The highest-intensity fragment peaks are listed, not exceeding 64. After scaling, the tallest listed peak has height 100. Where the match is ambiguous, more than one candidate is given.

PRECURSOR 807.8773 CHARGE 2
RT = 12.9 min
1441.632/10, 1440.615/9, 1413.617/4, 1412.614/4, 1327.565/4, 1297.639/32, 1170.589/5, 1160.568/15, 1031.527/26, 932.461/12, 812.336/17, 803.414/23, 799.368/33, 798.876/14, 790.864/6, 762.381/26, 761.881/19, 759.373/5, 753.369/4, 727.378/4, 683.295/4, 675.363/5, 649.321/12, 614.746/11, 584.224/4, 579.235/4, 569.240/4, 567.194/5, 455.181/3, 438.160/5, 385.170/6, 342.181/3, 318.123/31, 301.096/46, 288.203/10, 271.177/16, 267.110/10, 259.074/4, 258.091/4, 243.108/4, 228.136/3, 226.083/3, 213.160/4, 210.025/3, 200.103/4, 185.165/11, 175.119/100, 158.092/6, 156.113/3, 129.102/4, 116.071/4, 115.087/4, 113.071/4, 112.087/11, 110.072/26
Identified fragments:
110.072	immonium H
112.087	immonium R-NH3
158.092	y1-NH3
175.119	y1
185.165	int. VL-CO
213.160	int. VL
267.110	int. HE
271.177	y2-NH3
288.203	y2
301.096	b2-NH3
318.123	b2
438.160	b3-NH3
455.181	b3
567.194	b4-NH3
579.235	b9++
584.224	b4
614.746	b10++
649.321	y11++
675.363	y6
683.295	b5
798.876	parent-H2O++
799.368	parent-NH3++
803.414	y7
812.336	b6
932.461	y8
1031.527	y9
1160.568	y10
1297.639	y11
1327.565	b11
1440.615	b12
Peptide: C[+57.0215]R[+0.9840]HEVEQGC[+57.0215]AVLR 0.90
Formula: C64H107N23O22S2
Calculated mass: 1613.7402 Da
Intensity explained: 78%
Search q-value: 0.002
Taxon: Homo sapiens
Stretches of unproven order: C1-R2, G8-C9

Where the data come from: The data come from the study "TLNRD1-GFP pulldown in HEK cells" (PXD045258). Species sampled: Homo sapiens. Digestion of the proteins employed trypsin. The mass spectrometer used was Orbitrap Fusion Lumos, with HCD as the fragmentation method.